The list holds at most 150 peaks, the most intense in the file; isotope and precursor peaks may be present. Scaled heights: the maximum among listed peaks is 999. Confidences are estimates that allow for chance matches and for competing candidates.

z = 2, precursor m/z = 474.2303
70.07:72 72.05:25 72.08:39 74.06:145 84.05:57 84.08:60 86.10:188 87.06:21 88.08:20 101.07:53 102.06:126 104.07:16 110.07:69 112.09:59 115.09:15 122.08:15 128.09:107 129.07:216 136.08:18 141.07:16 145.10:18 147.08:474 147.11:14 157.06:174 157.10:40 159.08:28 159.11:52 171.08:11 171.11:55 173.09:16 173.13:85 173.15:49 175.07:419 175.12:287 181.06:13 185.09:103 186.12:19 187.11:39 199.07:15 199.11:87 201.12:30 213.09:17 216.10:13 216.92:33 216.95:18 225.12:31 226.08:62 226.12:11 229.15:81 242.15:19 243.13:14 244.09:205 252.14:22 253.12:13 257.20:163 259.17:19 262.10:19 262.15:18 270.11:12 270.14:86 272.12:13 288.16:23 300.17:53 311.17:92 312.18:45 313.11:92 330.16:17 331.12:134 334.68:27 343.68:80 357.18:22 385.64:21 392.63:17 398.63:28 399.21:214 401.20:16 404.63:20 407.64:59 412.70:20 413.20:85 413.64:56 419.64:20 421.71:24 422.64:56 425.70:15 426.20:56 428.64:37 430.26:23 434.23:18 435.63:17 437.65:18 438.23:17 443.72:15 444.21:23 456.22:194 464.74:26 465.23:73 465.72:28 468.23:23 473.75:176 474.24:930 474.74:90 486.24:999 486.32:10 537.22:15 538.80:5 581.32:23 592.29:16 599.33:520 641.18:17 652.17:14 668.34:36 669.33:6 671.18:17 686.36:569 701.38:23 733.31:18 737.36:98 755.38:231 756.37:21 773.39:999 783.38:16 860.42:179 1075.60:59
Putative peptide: SSSSLSSHR
How sure: 0.99
PTMs: none
Precursor error: -0.8 ppm
Bonds covered: 8 of 8
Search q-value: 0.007
Ions assigned: 86.10 -> Imm-L/I; 110.07 -> Imm-H; 112.09 -> Imm-R-NH3; 147.08 -> a2; 157.06 -> b2-H2O; 173.13 -> internal SL-CO; 175.07 -> b2; 175.12 -> y1; 201.12 -> internal SL; 244.09 -> b3-H2O; 262.10 -> b3; 270.14 -> internal SSL-H2O; 288.16 -> internal SSL; 300.17 -> y5 2+; 312.18 -> y2; 331.12 -> b4-H2O; 334.68 -> y6-H2O 2+; 343.68 -> y6 2+; 399.21 -> y3; 421.71 -> y8-H2O 2+; 444.21 -> b5-H2O; 468.23 -> y4-H2O; 486.24 -> y4; 581.32 -> y5-H2O; 599.33 -> y5; 686.36 -> y6; 755.38 -> y7-H2O; 756.37 -> y7-NH3; 773.39 -> y7; 860.42 -> y8

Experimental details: The material is from Homo sapiens. Conditions of this sample: extract: MHC class I immunoprecipitated peptides. The peptides under study were measured in the absence of a protease digestion step. The measurements were made on orbitrap.